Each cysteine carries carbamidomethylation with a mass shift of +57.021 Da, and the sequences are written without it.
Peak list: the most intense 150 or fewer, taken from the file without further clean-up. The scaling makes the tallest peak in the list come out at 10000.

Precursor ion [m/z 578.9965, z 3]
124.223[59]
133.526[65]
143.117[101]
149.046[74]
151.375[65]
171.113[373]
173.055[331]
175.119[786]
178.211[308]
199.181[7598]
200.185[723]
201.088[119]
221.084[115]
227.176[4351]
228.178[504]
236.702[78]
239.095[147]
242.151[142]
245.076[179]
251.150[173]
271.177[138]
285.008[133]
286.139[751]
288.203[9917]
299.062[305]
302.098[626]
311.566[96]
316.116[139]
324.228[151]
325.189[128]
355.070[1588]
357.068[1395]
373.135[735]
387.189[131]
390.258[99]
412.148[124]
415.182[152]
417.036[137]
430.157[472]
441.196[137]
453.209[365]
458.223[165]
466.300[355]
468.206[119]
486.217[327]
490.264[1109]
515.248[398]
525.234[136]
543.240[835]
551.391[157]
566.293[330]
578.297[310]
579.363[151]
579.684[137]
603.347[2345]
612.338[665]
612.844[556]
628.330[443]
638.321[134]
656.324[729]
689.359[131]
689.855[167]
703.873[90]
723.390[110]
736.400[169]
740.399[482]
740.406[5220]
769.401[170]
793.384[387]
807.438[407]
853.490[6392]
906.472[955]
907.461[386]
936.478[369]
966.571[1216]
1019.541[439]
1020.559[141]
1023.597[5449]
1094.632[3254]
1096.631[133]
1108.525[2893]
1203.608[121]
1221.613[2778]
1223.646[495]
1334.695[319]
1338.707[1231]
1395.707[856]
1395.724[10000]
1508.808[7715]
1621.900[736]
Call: LLIGDEAGILHLSDIR
Probability correct: 99%
Modified residues: none
Elemental formula: C77H131N21O24
Calculated monoisotopic mass: 1733.9676 Da
Mass error: +0.0 ppm
Bond coverage: 14 of 15
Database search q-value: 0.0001
From protein: Methylosome protein 50-like (LOC113504424, A0A7E5WP55)
Organism: Trichoplusia ni
Neutral mass: 1733.968 Da
Fragment matches: y1 at 175.119 | y2 at 288.203 | y4 at 490.264 | y5 at 603.347 | y6 at 740.406 | y7 at 853.490 | y8 at 966.571 | y9 at 1023.597 | y10 at 1094.632 | y11 2+ at 612.338 | y12 at 1338.707 | y13 at 1395.724 | y14 at 1508.808 | y15 at 1621.900 | b2 at 227.176 | y2-NH3 at 271.177 | y13-H2O 2+ at 689.359 | y13-NH3 2+ at 689.855 | a2 at 199.181 | int(IG-CO) at 143.117 | int(IG) at 171.113 | int(GD) at 173.055 | int(EA) at 201.088 | int(AGI) at 242.151 | int(DE) at 245.076 | int(LH) at 251.150 | int(IGD) at 286.139 | int(GDE) at 302.098 | int(DEA) at 316.116 | int(GDEA) at 373.135 | int(IGDE) at 415.182 | int(HLSD) at 453.209 | a2 M+1 at 200.185 | b2 M+1 at 228.178 | y11 2+ M+1 at 612.844

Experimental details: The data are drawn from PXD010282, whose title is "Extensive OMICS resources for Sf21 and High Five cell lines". Species in the dataset: Spodoptera frugiperda and Trichoplusia ni. Conditions of this sample: strain: High Five; material: cells; extract: tryptic peptides, high pH reversed-phase prefractionated; method: MaxQuant Andromeda peak list, HCD FTMS. Protease: trypsin. Fragment peaks have been charge-reduced to 1+ wherever their charge could be determined.